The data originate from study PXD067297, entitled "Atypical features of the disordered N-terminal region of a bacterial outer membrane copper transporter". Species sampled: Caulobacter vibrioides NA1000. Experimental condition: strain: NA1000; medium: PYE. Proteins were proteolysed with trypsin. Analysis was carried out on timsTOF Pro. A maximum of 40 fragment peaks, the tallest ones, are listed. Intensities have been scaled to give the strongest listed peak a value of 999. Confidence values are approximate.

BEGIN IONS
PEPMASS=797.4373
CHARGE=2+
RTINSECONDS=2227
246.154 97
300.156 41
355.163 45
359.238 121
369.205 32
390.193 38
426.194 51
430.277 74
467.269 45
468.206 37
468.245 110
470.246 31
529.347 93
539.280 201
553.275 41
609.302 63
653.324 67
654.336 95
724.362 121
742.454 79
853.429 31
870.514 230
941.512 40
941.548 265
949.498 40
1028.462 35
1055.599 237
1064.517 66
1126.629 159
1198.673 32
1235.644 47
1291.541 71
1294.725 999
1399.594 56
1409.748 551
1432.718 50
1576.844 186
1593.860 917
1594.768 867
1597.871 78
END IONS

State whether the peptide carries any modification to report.
No, none.

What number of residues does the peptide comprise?
It has 16 residues.

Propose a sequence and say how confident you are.
LADPAANAQNVVALAR (confidence 0.99)

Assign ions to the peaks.
1294.725 is y13 | 1593.860 is parent | 1409.748 is y14 | 941.548 is y9 | 1055.599 is y10 | 870.514 is y8 | 539.280 is b6 | 1126.629 is y11 | 359.238 is y3 | 724.362 is b8 | 468.245 is b5 | 246.154 is y2 | 529.347 is y5 | 742.454 is y7 | 430.277 is y4 | 653.324 is b7 | 1235.644 is b13 | 355.163 is int. ADPA | 300.156 is b3 | 553.275 is int. PAANAQ

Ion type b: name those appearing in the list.
b3, b5, b6, b7, b8 and b13.

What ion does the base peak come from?
m/z 1294.725 corresponds to y13, i.e. the last 13 residues (PAANAQNVVALAR), charge 1+.

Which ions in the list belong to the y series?
y2, y3, y4, y5, y7, y8, y9, y10, y11, y13 and y14.